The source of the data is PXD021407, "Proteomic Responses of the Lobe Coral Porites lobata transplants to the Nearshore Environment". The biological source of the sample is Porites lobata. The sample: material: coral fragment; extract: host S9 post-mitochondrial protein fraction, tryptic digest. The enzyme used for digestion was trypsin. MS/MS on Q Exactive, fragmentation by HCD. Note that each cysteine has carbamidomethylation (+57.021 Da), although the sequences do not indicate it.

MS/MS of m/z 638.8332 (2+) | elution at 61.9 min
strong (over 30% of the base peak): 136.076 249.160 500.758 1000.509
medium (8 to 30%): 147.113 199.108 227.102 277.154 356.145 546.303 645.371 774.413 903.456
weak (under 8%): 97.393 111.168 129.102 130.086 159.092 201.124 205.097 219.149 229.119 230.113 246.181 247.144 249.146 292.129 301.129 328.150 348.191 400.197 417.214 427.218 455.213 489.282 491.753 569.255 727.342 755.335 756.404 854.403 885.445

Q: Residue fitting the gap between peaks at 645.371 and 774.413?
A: Between the peaks lies a gap of 129.042, matching glutamate (E), for which the residue mass is 129.043.

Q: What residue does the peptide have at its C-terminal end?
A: K = lysine.

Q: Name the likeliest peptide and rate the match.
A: YLPEEVGGWVK
P(correct): 99%
Competing matches: nothing close

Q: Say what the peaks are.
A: 129.102 -> y1-H2O | 130.086 -> y1-NH3 | 136.076 -> immonium Y | 147.113 -> y1 | 159.092 -> immonium W | 199.108 -> internal PE-CO | 201.124 -> internal EV-CO | 227.102 -> internal PE | 229.119 -> internal EV | 246.181 -> y2 | 249.160 -> a2 | 277.154 -> b2 | 301.129 -> internal GGW | 356.145 -> internal PEE | 400.197 -> internal VGGW | 455.213 -> internal PEEV | 489.282 -> y4 | 491.753 -> y9-H2O++ | 500.758 -> y9++ | 546.303 -> y5 | 569.255 -> internal PEEVGG | 645.371 -> y6 | 756.404 -> y7-H2O | 774.413 -> y7 | 885.445 -> y8-H2O | 903.456 -> y8 | 1000.509 -> y9

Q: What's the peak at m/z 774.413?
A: The ion observed at m/z 774.413 is y7. It represents the last 7 residues (EVGGWVK), charge 1+.